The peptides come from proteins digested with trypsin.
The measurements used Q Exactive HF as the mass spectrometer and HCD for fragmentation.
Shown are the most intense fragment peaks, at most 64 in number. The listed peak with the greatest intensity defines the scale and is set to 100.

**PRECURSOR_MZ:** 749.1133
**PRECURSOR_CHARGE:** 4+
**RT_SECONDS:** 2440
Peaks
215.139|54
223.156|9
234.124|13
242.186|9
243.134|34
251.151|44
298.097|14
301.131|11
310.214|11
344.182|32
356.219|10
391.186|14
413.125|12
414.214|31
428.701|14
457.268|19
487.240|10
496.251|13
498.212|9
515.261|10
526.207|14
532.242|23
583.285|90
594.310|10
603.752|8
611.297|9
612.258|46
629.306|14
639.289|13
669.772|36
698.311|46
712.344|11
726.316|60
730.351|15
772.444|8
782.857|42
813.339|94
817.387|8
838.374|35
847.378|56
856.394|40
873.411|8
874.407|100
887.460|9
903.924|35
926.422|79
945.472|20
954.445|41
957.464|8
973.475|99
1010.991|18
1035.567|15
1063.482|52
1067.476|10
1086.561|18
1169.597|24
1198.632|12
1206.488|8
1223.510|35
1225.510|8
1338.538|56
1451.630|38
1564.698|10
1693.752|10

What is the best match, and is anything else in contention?
IHYTNTSGVLTLEILDC(+57.02)HIDDSGTYR, probability 99%

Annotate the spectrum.
496.251 (y4+) | 583.285 (y5+) | 698.311 (y6+) | 813.339 (y7+) | 926.422 (y8+) | 1063.482 (y9+) | 532.242 (y9++) | 1223.510 (y10+) | 612.258 (y10++) | 1338.538 (y11+) | 669.772 (y11++) | 1451.630 (y12+) | 726.316 (y12++) | 1564.698 (y13+) | 782.857 (y13++) | 1693.752 (y14+) | 847.378 (y14++) | 903.924 (y15++) | 954.445 (y16++) | 1010.991 (y17++) | 251.151 (b2+) | 414.214 (b3+) | 515.261 (b4+) | 629.306 (b5+) | 730.351 (b6+) | 817.387 (b7+) | 874.407 (b8+) | 973.475 (b9+) | 487.240 (b9++) | 1086.561 (b10+) | 594.310 (b11++) | 1206.488 (y10-NH3+) | 603.752 (y10-NH3++) | 838.374 (y14-H2O++) | 611.297 (b5-H2O+) | 712.344 (b6-H2O+) | 856.394 (b8-H2O+) | 428.701 (b8-H2O++) | 1169.597 (b11-H2O+) | 957.464 (b17-NH3++) | 223.156 (a2+) | 215.139 (int. LT) | 243.134 (int. LE) | 298.097 (int. C(+57.02)H) | 301.131 (int. HY) | 344.182 (int. TLE) | 356.219 (int. LEI) | 413.125 (int. DC(+57.02)H) | 457.268 (int. LTLE) | 526.207 (int. LDC(+57.02)H)